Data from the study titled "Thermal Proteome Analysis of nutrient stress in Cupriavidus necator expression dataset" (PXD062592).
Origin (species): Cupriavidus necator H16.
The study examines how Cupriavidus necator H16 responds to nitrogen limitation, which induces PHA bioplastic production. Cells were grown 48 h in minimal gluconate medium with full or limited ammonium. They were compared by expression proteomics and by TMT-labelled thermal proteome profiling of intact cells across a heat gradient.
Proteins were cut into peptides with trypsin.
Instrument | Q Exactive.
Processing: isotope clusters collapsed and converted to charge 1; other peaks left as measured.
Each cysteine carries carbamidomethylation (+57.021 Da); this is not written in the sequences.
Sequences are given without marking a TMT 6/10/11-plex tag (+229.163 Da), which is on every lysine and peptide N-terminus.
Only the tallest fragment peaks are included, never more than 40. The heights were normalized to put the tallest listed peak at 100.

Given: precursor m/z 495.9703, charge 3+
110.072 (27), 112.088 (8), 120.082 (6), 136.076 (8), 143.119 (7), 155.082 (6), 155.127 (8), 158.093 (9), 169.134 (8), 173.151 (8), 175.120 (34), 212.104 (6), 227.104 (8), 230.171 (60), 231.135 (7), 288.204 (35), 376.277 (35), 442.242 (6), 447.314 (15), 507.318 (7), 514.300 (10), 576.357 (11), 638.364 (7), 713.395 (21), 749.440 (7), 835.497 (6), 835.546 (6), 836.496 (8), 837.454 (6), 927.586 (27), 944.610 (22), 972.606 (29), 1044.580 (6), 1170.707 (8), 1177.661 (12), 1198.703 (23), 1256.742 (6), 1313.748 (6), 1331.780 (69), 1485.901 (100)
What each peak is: Imm-H = 110.072 | Imm-R-NH3 = 112.088 | Imm-F = 120.082 | y1-NH3 = 158.093 | y1 = 175.120 | cleaved tag = 230.171 | y2 = 288.204 | y4 = 514.300 | b3 = 835.546 | a4 = 944.610 | b4 = 972.606 | a6 = 1170.707 | b6 = 1198.703 | p = 1485.901
Leading candidate: FKTHPEIR (confidence 95%)
Modified residues: only the fixed ones
Chemical formula: C63[13C]8H114N16[15N]2O16
Error: +1.4 ppm
Backbone bonds with an ion: 4 of 7
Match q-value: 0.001
Taxon: Cupriavidus necator